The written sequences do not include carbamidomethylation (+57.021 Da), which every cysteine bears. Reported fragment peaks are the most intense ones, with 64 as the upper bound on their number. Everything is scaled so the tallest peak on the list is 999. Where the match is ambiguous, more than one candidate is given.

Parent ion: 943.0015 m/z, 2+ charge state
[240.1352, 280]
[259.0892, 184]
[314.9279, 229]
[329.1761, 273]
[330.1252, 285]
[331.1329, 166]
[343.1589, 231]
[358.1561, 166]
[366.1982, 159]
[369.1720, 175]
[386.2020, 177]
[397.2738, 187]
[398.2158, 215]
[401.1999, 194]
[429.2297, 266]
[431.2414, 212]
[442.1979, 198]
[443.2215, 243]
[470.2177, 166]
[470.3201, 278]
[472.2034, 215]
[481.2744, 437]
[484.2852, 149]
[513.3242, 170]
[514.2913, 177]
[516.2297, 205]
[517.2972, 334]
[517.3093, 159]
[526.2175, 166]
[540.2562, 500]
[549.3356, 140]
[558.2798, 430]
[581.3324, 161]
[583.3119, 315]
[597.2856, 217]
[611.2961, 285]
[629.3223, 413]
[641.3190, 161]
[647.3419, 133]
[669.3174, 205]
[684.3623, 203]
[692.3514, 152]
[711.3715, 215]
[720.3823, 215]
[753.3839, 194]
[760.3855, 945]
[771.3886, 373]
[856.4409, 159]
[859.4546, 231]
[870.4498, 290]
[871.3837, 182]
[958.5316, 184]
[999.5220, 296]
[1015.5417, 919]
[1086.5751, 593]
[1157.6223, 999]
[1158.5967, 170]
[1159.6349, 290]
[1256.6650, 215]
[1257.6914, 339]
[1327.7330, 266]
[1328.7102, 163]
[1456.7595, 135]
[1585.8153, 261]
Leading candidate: LSVEEAVAAGVVGGEIQEK - 99%
Modified residues: none
Calculated mass: 1883.9840 Da
Mass error: +2.3 ppm
Matched intensity: 44%
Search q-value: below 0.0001
Organism: Mus musculus
Measured neutral mass: 1883.988 Da
Order not shown by the fragments: L1-V3, G13-E15, I16-K19
Peaks accounted for: 517.2972 = y4, 760.3855 = y7, 859.4546 = y8, 958.5316 = y9, 1015.5417 = y10, 1086.5751 = y11, 1157.6223 = y12, 1256.6650 = y13, 1327.7330 = y14, 1456.7595 = y15, 1585.8153 = y16, 429.2297 = b4, 558.2798 = b5, 629.3223 = b6, 870.4498 = b9, 386.2020 = y3-H2O, 720.3823 = y15-NH3++, 540.2562 = b5-H2O, 611.2961 = b6-H2O

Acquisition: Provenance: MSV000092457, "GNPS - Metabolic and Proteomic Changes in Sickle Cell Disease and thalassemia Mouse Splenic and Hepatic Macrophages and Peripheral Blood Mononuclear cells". The sample comes from Mus musculus. Sample conditions: material: spleen macrophages; health: beta-thalassemia; genotype: Hbbth3/+ (heterozygous beta1/beta2 globin deletion). The proteins underwent trypsin digestion. Data acquired on timsTOF Pro 2.